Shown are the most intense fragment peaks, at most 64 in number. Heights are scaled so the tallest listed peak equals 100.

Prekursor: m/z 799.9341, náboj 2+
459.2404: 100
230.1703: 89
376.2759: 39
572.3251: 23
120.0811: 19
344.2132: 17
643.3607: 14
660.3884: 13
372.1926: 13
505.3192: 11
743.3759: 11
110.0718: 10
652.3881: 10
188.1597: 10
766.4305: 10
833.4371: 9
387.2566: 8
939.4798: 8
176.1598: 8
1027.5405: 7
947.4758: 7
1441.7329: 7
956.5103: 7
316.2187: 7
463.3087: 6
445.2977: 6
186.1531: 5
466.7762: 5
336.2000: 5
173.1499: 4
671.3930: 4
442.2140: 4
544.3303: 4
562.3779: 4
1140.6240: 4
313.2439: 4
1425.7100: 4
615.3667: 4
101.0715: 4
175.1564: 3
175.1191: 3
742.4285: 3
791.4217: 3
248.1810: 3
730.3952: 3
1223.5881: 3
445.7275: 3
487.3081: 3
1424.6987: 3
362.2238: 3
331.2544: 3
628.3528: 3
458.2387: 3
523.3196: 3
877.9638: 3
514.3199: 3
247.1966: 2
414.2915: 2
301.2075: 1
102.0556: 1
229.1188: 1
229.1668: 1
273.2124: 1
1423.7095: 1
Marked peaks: 376.2759 -> y1, 505.3192 -> y2, 652.3881 -> y3, 766.4305 -> y4, 956.5103 -> y5, 1027.5405 -> y6, 1140.6240 -> y7, 344.2132 -> b1, 459.2404 -> b2, 572.3251 -> b3, 643.3607 -> b4, 833.4371 -> b5, 947.4758 -> b6, 1223.5881 -> b8, 487.3081 -> y2-H2O, 939.4798 -> y5-NH3, 442.2140 -> b2-NH3, 316.2187 -> a1, 544.3303 -> a3, 615.3667 -> a4, 791.4217 -> precursor-NH3++, 229.1188 -> int. DI, 102.0556 -> imm(E), 120.0811 -> imm(F), 230.1703 -> tag ion
Top candidate: (+229.16)-NDIAW(+3.99)NFEK(+229.16)
Reliability: 90%
Molecular formula: C67[13C]8H113N15[15N]2O21
Calculated monoisotopic mass: 1597.8506 Da
Precursor mass error: +1.9 ppm
Intensity explained: 69%
Backbone bonds with an ion: 8 of 8
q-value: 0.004
Source protein: Glutathione peroxidase 1 (Gpx1, P11352)
Residues: 156-164
Protein's organism: Mus musculus
Neutral mass: 1597.854 Da

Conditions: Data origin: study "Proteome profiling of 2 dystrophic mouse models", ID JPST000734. The specimen is from Mus musculus. Experimental condition: strain: C57BL/6 background; material: tibialis anterior muscle; health: mixed: healthy and Duchenne muscular dystrophy models; multiplexed genotypes: wild type, mdx, mdx52 (3 mice each); fraction: IEF fraction 39. The peptides come from proteins digested with trypsin. Fragmentation by HCD; spectra measured on Q Exactive.